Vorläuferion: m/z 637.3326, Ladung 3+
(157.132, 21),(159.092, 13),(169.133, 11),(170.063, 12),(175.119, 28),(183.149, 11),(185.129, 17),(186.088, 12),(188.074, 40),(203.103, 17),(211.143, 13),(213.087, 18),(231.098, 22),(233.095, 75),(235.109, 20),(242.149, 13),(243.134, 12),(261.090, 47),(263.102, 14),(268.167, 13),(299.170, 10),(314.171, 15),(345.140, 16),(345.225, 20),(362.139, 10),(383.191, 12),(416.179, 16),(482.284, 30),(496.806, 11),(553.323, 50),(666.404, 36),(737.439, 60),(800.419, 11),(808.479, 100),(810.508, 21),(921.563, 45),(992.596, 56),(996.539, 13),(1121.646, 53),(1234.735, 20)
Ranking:
1. METENALEALAALAHGIR [very high, 99%]
PTMs: none | Monoisotopic mass: 1908.9727 Da | Precursor mass error: +1.7 ppm | Explained intensity: 79% | Backbone bonds with an ion: 13 of 17 | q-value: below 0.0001 | Species: Cupriavidus metallidurans | Observed mass: 1908.976 Da | Order not fixed by the main ion series: M1-E2, E4-A6, G16-I17
Annotated peaks:
(157.132, 21) = internal AL-CO,(159.092, 13) = ?,(169.133, 11) = ?,(170.063, 12) = ?,(175.119, 28) = y1,(183.149, 11) = ?,(185.129, 17) = internal AL,(186.088, 12) = internal NA,(188.074, 40) = ?,(203.103, 17) = internal ET-CO,(211.143, 13) = ?,(213.087, 18) = internal ET-H2O,(231.098, 22) = internal ET,(233.095, 75) = a2,(235.109, 20) = ?,(242.149, 13) = ?,(243.134, 12) = internal LE,(261.090, 47) = b2,(263.102, 14) = ?,(268.167, 13) = ?,(299.170, 10) = internal NAL,(314.171, 15) = internal ALE,(345.140, 16) = internal TEN,(345.225, 20) = y3,(362.139, 10) = b3,(383.191, 12) = ?,(416.179, 16) = internal TENA,(482.284, 30) = y4,(496.806, 11) = y10^2+,(553.323, 50) = y5,(666.404, 36) = y6,(737.439, 60) = y7,(800.419, 11) = ?,(808.479, 100) = y8,(810.508, 21) = ?,(921.563, 45) = y9,(992.596, 56) = y10,(996.539, 13) = ?,(1121.646, 53) = y11,(1234.735, 20) = y12

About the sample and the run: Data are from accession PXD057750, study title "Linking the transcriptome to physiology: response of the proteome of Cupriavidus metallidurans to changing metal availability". The sample under study is from Cupriavidus metallidurans CH34. Experimental condition: medium: Tris-buffered mineral salt medium with sodium gluconate. Peptides were produced with trypsin as the protease. Precursors were fragmented using HCD; instrument: Orbitrap Exploris 480.